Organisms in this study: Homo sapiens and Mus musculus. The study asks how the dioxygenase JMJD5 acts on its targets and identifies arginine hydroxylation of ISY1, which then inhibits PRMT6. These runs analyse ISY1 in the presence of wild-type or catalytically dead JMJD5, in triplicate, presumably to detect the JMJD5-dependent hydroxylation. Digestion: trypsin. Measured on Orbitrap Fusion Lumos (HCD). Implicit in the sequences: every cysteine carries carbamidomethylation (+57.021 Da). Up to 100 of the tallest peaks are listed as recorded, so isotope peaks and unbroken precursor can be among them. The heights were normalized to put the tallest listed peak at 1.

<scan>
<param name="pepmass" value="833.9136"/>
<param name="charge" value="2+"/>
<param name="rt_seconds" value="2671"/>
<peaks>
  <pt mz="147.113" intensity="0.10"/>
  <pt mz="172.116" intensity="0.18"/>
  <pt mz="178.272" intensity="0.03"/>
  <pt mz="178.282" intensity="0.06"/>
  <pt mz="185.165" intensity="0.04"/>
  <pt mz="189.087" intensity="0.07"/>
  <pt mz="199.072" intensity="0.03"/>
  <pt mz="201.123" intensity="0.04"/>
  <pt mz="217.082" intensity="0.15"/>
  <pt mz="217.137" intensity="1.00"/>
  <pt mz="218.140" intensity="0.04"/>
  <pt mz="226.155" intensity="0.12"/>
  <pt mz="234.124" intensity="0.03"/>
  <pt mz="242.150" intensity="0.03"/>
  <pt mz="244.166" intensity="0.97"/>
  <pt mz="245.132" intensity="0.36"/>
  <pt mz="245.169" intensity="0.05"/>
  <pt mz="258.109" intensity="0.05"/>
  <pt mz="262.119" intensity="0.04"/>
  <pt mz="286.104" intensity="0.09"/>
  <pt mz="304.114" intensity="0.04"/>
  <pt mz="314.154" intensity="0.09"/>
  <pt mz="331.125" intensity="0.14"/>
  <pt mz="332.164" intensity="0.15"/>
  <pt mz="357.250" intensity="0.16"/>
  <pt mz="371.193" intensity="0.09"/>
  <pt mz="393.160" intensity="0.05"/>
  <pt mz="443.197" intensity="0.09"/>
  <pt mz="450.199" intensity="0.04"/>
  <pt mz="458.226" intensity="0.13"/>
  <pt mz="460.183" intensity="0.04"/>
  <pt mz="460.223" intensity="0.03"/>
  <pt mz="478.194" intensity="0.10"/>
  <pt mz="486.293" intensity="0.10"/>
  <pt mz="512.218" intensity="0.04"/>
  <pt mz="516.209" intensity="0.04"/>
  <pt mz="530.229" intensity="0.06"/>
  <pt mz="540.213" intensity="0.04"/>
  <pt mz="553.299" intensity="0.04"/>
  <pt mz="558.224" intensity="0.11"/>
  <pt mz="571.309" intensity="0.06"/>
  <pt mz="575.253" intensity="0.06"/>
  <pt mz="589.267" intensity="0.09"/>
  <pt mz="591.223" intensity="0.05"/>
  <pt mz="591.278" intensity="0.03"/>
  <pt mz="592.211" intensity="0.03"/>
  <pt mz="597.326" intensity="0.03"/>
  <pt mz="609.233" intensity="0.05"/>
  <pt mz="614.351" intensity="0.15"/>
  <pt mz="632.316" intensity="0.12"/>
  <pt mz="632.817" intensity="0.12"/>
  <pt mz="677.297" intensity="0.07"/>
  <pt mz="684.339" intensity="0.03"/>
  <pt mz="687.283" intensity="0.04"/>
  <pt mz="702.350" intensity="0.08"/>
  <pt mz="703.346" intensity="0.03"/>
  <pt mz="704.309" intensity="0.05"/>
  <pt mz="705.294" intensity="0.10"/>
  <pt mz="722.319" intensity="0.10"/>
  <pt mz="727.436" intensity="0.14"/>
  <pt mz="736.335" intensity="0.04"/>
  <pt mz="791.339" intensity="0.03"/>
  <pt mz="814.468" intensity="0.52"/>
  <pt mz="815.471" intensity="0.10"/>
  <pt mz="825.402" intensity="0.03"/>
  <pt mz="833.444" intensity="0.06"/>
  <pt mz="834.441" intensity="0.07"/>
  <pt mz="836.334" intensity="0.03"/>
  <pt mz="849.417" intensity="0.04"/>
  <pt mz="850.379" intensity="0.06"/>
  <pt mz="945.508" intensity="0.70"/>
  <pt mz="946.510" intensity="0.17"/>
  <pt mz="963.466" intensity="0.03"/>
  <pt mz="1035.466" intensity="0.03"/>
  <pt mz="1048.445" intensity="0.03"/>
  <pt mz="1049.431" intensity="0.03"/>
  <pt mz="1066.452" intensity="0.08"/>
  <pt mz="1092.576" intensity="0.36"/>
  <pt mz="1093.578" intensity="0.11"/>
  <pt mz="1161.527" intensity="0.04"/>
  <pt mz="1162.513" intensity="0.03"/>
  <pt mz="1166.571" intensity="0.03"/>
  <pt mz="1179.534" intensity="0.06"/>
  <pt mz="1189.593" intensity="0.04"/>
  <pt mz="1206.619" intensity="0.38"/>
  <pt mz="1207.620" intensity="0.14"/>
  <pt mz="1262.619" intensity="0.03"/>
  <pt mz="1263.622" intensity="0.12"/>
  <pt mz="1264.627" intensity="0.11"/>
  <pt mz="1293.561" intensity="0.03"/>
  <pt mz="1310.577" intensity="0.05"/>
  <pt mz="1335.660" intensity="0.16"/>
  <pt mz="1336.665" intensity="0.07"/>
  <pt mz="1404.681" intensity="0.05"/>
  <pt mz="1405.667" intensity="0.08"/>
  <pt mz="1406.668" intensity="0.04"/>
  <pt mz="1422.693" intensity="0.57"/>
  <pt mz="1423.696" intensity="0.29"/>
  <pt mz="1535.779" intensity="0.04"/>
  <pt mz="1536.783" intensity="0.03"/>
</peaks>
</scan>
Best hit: MLSENFMSLQEIPK, 0.99
PTMs: none
Calculated monoisotopic mass: 1665.8106 Da
Share of listed intensity explained: 77%
Backbone bonds with an ion: 13 of 13
Taxon: Homo sapiens
Order not shown by the fragments: none
Annotation: a(2) (217.137); y(2) (244.166); y(8) (945.508); y(12) (1422.693); y(7) (814.468); y(10) (1206.619); y(9) (1092.576); b(2) (245.132); y(12) isotope (1423.696); y(8) isotope (946.510); y(11) (1335.660); y(3) (357.250); b(3) (332.164); y(5) (614.351); internal SE (217.082); y(10) isotope (1207.620); y(6) (727.436); internal SEN (331.125); internal SLQE (458.226); y(2)-H2O (226.155); y(9) isotope (1093.578); b(5)-NH3 (558.224); y(4) (486.293); y(7) isotope (815.471); b(6) (722.319); y(1) (147.113); b(6)-NH3 (705.294); internal SENF (478.194); internal LQE (371.193); b(4)-H2O (443.197); b(3)-H2O (314.154); y(11) isotope (1336.665); internal SE-CO (189.087); b(5) (575.253); b(11) (1310.577); b(6)-H2O (704.309); y(2) isotope (245.169); internal NFM (393.160); internal QE (258.109); y(12)-H2O (1404.681); y(13) (1535.779); y(10)-NH3 (1189.593); a(2) isotope (218.140); internal LS (201.123); internal NF (262.119); internal NF-CO (234.124); b(7)-NH3 (836.334); b(9)-H2O (1035.466); y(13) isotope (1536.783); y(5)-NH3 (597.326); internal SE-H2O (199.072); internal MSLQ (460.223); internal LQ (242.150); b(11)-NH3 (1293.561)